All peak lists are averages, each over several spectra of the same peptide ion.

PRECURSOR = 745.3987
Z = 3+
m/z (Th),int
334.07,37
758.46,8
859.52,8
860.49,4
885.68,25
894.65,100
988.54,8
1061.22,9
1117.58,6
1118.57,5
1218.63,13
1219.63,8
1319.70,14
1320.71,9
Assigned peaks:
758.46 → y7
859.52 → y8 +T
988.54 → y9 +E
1218.63 → y11 +TE
1319.70 → y12 +T
894.65 → y16++
1061.22 → y19++ +GYI
334.07 → b3 +LGY
885.68 → y16-H2O++
860.49 → y8 isotope
1219.63 → y11 isotope
1320.71 → y12 isotope
Rank 1: LGYIPYAHTTEETAIASLKR
Confidence: good, 90%
Modified residues: none | Theoretical neutral mass: 2233.1743 Da | Stretches of unproven order: G2-Y3, P5-H8, T10-E11, A14-R20

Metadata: Species: Zea mays. The fragments were produced by HCD. Low-resolution MS/MS; allow 0.5 m/z on fragment masses.